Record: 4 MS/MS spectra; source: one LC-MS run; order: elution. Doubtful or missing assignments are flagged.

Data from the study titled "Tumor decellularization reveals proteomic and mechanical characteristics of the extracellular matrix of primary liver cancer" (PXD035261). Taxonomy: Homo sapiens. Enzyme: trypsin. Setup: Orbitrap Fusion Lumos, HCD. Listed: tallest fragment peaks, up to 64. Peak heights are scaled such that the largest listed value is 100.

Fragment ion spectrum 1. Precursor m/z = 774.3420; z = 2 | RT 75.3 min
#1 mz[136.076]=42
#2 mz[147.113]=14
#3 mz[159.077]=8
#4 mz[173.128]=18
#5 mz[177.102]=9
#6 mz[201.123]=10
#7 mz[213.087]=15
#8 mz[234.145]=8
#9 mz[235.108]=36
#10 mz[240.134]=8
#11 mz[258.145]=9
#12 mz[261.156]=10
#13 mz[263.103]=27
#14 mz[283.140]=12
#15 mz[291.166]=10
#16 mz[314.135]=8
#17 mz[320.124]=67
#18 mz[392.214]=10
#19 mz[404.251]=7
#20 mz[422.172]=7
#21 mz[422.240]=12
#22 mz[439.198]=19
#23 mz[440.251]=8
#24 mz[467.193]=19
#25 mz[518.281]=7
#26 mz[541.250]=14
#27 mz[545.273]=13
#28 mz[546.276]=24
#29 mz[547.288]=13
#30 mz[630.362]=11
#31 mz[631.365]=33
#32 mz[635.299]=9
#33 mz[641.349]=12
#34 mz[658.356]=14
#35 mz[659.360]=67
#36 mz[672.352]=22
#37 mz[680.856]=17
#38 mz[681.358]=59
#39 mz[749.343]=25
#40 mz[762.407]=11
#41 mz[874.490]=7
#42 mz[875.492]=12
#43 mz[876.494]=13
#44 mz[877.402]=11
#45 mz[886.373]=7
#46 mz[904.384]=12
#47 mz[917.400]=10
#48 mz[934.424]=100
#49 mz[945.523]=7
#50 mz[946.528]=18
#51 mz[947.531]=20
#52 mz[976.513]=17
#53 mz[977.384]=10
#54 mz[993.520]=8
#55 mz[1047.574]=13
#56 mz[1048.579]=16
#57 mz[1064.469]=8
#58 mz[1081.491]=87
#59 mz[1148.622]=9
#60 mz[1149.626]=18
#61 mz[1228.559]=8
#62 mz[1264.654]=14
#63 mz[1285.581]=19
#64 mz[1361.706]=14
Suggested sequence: DFGFFGQNQN[Deamidated]TGSK 55%; DFGFFGQNQ[Deamidated]NTGSK 40%
The doubt is over which residue is modified.
Ion assignments (best match):
#1 mz[136.076]=42 (unassigned)
#2 mz[147.113]=14 (y1)
#3 mz[159.077]=8 (internal TG)
#4 mz[173.128]=18 (unassigned)
#5 mz[177.102]=9 (unassigned)
#6 mz[201.123]=10 (unassigned)
#7 mz[213.087]=15 (unassigned)
#8 mz[234.145]=8 (y2)
#9 mz[235.108]=36 (a2)
#10 mz[240.134]=8 (unassigned)
#11 mz[258.145]=9 (unassigned)
#12 mz[261.156]=10 (unassigned)
#13 mz[263.103]=27 (b2)
#14 mz[283.140]=12 (unassigned)
#15 mz[291.166]=10 (y3)
#16 mz[314.135]=8 (unassigned)
#17 mz[320.124]=67 (b3)
#18 mz[392.214]=10 (y4)
#19 mz[404.251]=7 (unassigned)
#20 mz[422.172]=7 (unassigned)
#21 mz[422.240]=12 (unassigned)
#22 mz[439.198]=19 (a4)
#23 mz[440.251]=8 (unassigned)
#24 mz[467.193]=19 (b4)
#25 mz[518.281]=7 (unassigned)
#26 mz[541.250]=14 (y10 2+)
#27 mz[545.273]=13 (unassigned)
#28 mz[546.276]=24 (unassigned)
#29 mz[547.288]=13 (unassigned)
#30 mz[630.362]=11 (unassigned)
#31 mz[631.365]=33 (unassigned)
#32 mz[635.299]=9 (y6)
#33 mz[641.349]=12 (unassigned)
#34 mz[658.356]=14 (unassigned)
#35 mz[659.360]=67 (unassigned)
#36 mz[672.352]=22 (unassigned)
#37 mz[680.856]=17 (unassigned)
#38 mz[681.358]=59 (unassigned)
#39 mz[749.343]=25 (y7)
#40 mz[762.407]=11 (unassigned)
#41 mz[874.490]=7 (unassigned)
#42 mz[875.492]=12 (unassigned)
#43 mz[876.494]=13 (unassigned)
#44 mz[877.402]=11 (y8)
#45 mz[886.373]=7 (unassigned)
#46 mz[904.384]=12 (unassigned)
#47 mz[917.400]=10 (y9-NH3)
#48 mz[934.424]=100 (y9)
#49 mz[945.523]=7 (unassigned)
#50 mz[946.528]=18 (unassigned)
#51 mz[947.531]=20 (unassigned)
#52 mz[976.513]=17 (unassigned)
#53 mz[977.384]=10 (unassigned)
#54 mz[993.520]=8 (unassigned)
#55 mz[1047.574]=13 (unassigned)
#56 mz[1048.579]=16 (unassigned)
#57 mz[1064.469]=8 (y10-NH3)
#58 mz[1081.491]=87 (y10)
#59 mz[1148.622]=9 (unassigned)
#60 mz[1149.626]=18 (unassigned)
#61 mz[1228.559]=8 (y11)
#62 mz[1264.654]=14 (unassigned)
#63 mz[1285.581]=19 (y12)
#64 mz[1361.706]=14 (unassigned)

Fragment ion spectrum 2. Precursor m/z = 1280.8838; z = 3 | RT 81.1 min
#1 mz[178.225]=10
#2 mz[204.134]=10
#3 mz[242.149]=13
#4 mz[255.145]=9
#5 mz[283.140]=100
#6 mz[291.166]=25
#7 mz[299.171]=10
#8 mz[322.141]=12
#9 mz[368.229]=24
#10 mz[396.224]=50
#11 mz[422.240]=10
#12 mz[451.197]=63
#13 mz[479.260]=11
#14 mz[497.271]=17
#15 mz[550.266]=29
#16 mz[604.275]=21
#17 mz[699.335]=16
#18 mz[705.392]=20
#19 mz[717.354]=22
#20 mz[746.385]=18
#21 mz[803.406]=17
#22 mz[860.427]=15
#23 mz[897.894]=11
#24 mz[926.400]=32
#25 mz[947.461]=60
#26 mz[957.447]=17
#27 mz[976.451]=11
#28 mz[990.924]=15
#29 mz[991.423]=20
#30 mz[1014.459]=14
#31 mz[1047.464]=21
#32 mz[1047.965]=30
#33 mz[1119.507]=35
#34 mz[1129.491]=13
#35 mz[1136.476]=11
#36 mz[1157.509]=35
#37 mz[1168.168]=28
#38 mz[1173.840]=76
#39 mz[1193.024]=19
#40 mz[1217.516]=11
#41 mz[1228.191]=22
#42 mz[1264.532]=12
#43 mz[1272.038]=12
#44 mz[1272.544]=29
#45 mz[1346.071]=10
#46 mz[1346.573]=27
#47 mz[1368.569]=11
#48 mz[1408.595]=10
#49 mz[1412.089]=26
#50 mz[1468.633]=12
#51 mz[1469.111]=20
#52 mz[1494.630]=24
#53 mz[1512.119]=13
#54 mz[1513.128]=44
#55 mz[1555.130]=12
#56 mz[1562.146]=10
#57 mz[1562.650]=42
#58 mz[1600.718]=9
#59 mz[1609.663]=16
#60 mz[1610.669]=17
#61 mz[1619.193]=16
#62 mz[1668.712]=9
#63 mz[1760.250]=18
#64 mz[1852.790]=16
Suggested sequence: SAYPGQITSN[Ammonia-loss]M[Oxidation]FC[Carbamidomethyl]AGYLEGGKDSC[Carbamidomethyl]QGDSGGPVVC[Carbamidomethyl]SGK 75%; other 25%
Ion assignments:
#1 mz[178.225]=10 (unassigned)
#2 mz[204.134]=10 (y2)
#3 mz[242.149]=13 (internal QI)
#4 mz[255.145]=9 (unassigned)
#5 mz[283.140]=100 (internal PGQ)
#6 mz[291.166]=25 (y3)
#7 mz[299.171]=10 (internal GQI)
#8 mz[322.141]=12 (b3)
#9 mz[368.229]=24 (unassigned)
#10 mz[396.224]=50 (internal PGQI)
#11 mz[422.240]=10 (unassigned)
#12 mz[451.197]=63 (y4)
#13 mz[479.260]=11 (unassigned)
#14 mz[497.271]=17 (internal PGQIT)
#15 mz[550.266]=29 (y5)
#16 mz[604.275]=21 (b6)
#17 mz[699.335]=16 (unassigned)
#18 mz[705.392]=20 (unassigned)
#19 mz[717.354]=22 (b7)
#20 mz[746.385]=18 (y7)
#21 mz[803.406]=17 (y8)
#22 mz[860.427]=15 (y9)
#23 mz[897.894]=11 (y18 2+)
#24 mz[926.400]=32 (y19 2+)
#25 mz[947.461]=60 (y10)
#26 mz[957.447]=17 (unassigned)
#27 mz[976.451]=11 (unassigned)
#28 mz[990.924]=15 (y20 2+)
#29 mz[991.423]=20 (y20 2+ 13C)
#30 mz[1014.459]=14 (unassigned)
#31 mz[1047.464]=21 (y21 2+)
#32 mz[1047.965]=30 (y21 2+ 13C)
#33 mz[1119.507]=35 (y12)
#34 mz[1129.491]=13 (unassigned)
#35 mz[1136.476]=11 (unassigned)
#36 mz[1157.509]=35 (y23 2+)
#37 mz[1168.168]=28 (unassigned)
#38 mz[1173.840]=76 (y34 3+)
#39 mz[1193.024]=19 (y24 2+)
#40 mz[1217.516]=11 (b23 2+)
#41 mz[1228.191]=22 (y35 3+)
#42 mz[1264.532]=12 (y25-NH3 2+)
#43 mz[1272.038]=12 (unassigned)
#44 mz[1272.544]=29 (unassigned)
#45 mz[1346.071]=10 (unassigned)
#46 mz[1346.573]=27 (y26 2+)
#47 mz[1368.569]=11 (unassigned)
#48 mz[1408.595]=10 (unassigned)
#49 mz[1412.089]=26 (unassigned)
#50 mz[1468.633]=12 (unassigned)
#51 mz[1469.111]=20 (unassigned)
#52 mz[1494.630]=24 (y15)
#53 mz[1512.119]=13 (y29 2+)
#54 mz[1513.128]=44 (unassigned)
#55 mz[1555.130]=12 (unassigned)
#56 mz[1562.146]=10 (unassigned)
#57 mz[1562.650]=42 (y30 2+)
#58 mz[1600.718]=9 (unassigned)
#59 mz[1609.663]=16 (y16)
#60 mz[1610.669]=17 (y31-NH3 2+)
#61 mz[1619.193]=16 (y31 2+)
#62 mz[1668.712]=9 (unassigned)
#63 mz[1760.250]=18 (y34 2+)
#64 mz[1852.790]=16 (unassigned)

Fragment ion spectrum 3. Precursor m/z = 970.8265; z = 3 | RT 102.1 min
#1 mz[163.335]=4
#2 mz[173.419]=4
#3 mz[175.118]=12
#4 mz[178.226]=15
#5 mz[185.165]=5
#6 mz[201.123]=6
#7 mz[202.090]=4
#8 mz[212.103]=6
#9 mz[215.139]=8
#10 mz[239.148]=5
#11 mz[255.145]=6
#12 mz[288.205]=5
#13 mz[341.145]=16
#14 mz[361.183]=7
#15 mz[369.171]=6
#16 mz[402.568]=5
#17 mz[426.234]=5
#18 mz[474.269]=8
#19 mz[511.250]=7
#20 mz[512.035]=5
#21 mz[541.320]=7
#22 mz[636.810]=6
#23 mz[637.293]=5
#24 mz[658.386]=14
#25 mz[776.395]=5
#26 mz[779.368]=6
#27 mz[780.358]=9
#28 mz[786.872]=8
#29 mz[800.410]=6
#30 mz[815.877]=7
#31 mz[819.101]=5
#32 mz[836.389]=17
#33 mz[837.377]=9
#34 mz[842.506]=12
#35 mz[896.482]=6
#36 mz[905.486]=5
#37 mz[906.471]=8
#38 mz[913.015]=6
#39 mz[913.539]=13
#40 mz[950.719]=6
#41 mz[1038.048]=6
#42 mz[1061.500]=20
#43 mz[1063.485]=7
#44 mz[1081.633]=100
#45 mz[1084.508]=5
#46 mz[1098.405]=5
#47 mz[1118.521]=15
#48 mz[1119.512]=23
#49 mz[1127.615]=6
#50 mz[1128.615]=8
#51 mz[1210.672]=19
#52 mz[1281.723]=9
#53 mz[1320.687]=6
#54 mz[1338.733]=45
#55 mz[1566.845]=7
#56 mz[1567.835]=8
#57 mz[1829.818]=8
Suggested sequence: AQ[Deamidated]LQHEAGPGAGPGADLGAEPAAALALLGER as its M+1 isotope 40%; AQLQ[Deamidated]HEAGPGAGPGADLGAEPAAALALLGER as its M+1 isotope 25%; other 35%
Ion assignments (best match):
#1 mz[163.335]=4 (unassigned)
#2 mz[173.419]=4 (unassigned)
#3 mz[175.118]=12 (y1)
#4 mz[178.226]=15 (unassigned)
#5 mz[185.165]=5 (unassigned)
#6 mz[201.123]=6 (unassigned)
#7 mz[202.090]=4 (unassigned)
#8 mz[212.103]=6 (internal GPG)
#9 mz[215.139]=8 (unassigned)
#10 mz[239.148]=5 (unassigned)
#11 mz[255.145]=6 (unassigned)
#12 mz[288.205]=5 (unassigned)
#13 mz[341.145]=16 (internal PGAD)
#14 mz[361.183]=7 (y3)
#15 mz[369.171]=6 (unassigned)
#16 mz[402.568]=5 (unassigned)
#17 mz[426.234]=5 (unassigned)
#18 mz[474.269]=8 (y4)
#19 mz[511.250]=7 (internal PGADLG)
#20 mz[512.035]=5 (unassigned)
#21 mz[541.320]=7 (y11 2+)
#22 mz[636.810]=6 (unassigned)
#23 mz[637.293]=5 (unassigned)
#24 mz[658.386]=14 (y6)
#25 mz[776.395]=5 (unassigned)
#26 mz[779.368]=6 (b7)
#27 mz[780.358]=9 (unassigned)
#28 mz[786.872]=8 (unassigned)
#29 mz[800.410]=6 (unassigned)
#30 mz[815.877]=7 (unassigned)
#31 mz[819.101]=5 (unassigned)
#32 mz[836.389]=17 (b8)
#33 mz[837.377]=9 (unassigned)
#34 mz[842.506]=12 (y8)
#35 mz[896.482]=6 (y19 2+)
#36 mz[905.486]=5 (unassigned)
#37 mz[906.471]=8 (unassigned)
#38 mz[913.015]=6 (unassigned)
#39 mz[913.539]=13 (y9)
#40 mz[950.719]=6 (unassigned)
#41 mz[1038.048]=6 (unassigned)
#42 mz[1061.500]=20 (b11)
#43 mz[1063.485]=7 (unassigned)
#44 mz[1081.633]=100 (y11)
#45 mz[1084.508]=5 (unassigned)
#46 mz[1098.405]=5 (unassigned)
#47 mz[1118.521]=15 (b12)
#48 mz[1119.512]=23 (unassigned)
#49 mz[1127.615]=6 (unassigned)
#50 mz[1128.615]=8 (unassigned)
#51 mz[1210.672]=19 (y12)
#52 mz[1281.723]=9 (y13)
#53 mz[1320.687]=6 (unassigned)
#54 mz[1338.733]=45 (y14)
#55 mz[1566.845]=7 (y16)
#56 mz[1567.835]=8 (y16 13C)
#57 mz[1829.818]=8 (unassigned)

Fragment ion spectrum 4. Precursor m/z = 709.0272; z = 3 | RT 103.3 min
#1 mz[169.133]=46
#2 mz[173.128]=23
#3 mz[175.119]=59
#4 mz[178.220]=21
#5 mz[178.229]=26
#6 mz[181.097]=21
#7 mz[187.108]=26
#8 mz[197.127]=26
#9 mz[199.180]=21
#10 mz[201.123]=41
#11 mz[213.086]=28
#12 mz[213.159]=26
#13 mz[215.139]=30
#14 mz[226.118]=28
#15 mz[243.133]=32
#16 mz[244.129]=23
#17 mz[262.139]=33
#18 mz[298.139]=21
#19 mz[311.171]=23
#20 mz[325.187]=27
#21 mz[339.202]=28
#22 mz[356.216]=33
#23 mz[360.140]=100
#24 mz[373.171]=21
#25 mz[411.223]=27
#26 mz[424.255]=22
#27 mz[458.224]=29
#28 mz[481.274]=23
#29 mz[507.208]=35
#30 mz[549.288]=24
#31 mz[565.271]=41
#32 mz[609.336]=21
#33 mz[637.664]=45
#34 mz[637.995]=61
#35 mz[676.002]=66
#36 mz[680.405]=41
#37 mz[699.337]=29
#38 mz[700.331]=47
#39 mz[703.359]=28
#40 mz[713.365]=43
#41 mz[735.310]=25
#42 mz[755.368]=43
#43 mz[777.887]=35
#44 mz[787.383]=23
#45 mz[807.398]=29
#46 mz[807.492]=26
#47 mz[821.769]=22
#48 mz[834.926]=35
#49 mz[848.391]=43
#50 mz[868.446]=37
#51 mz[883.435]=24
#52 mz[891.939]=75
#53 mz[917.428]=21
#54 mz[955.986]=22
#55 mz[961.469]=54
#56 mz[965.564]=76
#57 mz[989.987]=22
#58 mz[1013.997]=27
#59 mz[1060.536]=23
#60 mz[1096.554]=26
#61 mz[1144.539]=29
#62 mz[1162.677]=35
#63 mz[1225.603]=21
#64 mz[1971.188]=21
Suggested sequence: VDKDLQ[Deamidated]SLEDILHQVEN[Deamidated]K 98%
Ion assignments:
#1 mz[169.133]=46 (unassigned)
#2 mz[173.128]=23 (unassigned)
#3 mz[175.119]=59 (unassigned)
#4 mz[178.220]=21 (unassigned)
#5 mz[178.229]=26 (unassigned)
#6 mz[181.097]=21 (unassigned)
#7 mz[187.108]=26 (a2)
#8 mz[197.127]=26 (unassigned)
#9 mz[199.180]=21 (unassigned)
#10 mz[201.123]=41 (unassigned)
#11 mz[213.086]=28 (unassigned)
#12 mz[213.159]=26 (unassigned)
#13 mz[215.139]=30 (unassigned)
#14 mz[226.118]=28 (unassigned)
#15 mz[243.133]=32 (unassigned)
#16 mz[244.129]=23 (y2-H2O)
#17 mz[262.139]=33 (y2)
#18 mz[298.139]=21 (unassigned)
#19 mz[311.171]=23 (unassigned)
#20 mz[325.187]=27 (b3-H2O)
#21 mz[339.202]=28 (unassigned)
#22 mz[356.216]=33 (unassigned)
#23 mz[360.140]=100 (unassigned)
#24 mz[373.171]=21 (y3-H2O)
#25 mz[411.223]=27 (unassigned)
#26 mz[424.255]=22 (unassigned)
#27 mz[458.224]=29 (b4)
#28 mz[481.274]=23 (unassigned)
#29 mz[507.208]=35 (unassigned)
#30 mz[549.288]=24 (unassigned)
#31 mz[565.271]=41 (unassigned)
#32 mz[609.336]=21 (unassigned)
#33 mz[637.664]=45 (y16 3+)
#34 mz[637.995]=61 (y16 3+ 13C)
#35 mz[676.002]=66 (y17 3+)
#36 mz[680.405]=41 (unassigned)
#37 mz[699.337]=29 (unassigned)
#38 mz[700.331]=47 (unassigned)
#39 mz[703.359]=28 (precursor-NH3 3+)
#40 mz[713.365]=43 (y12 2+)
#41 mz[735.310]=25 (unassigned)
#42 mz[755.368]=43 (y6)
#43 mz[777.887]=35 (y13 2+)
#44 mz[787.383]=23 (b7)
#45 mz[807.398]=29 (unassigned)
#46 mz[807.492]=26 (unassigned)
#47 mz[821.769]=22 (unassigned)
#48 mz[834.926]=35 (unassigned)
#49 mz[848.391]=43 (unassigned)
#50 mz[868.446]=37 (y7)
#51 mz[883.435]=24 (b8-NH3)
#52 mz[891.939]=75 (y15 2+)
#53 mz[917.428]=21 (unassigned)
#54 mz[955.986]=22 (y16 2+)
#55 mz[961.469]=54 (unassigned)
#56 mz[965.564]=76 (unassigned)
#57 mz[989.987]=22 (b17 2+)
#58 mz[1013.997]=27 (unassigned)
#59 mz[1060.536]=23 (unassigned)
#60 mz[1096.554]=26 (y9)
#61 mz[1144.539]=29 (b10)
#62 mz[1162.677]=35 (unassigned)
#63 mz[1225.603]=21 (y10)
#64 mz[1971.188]=21 (unassigned)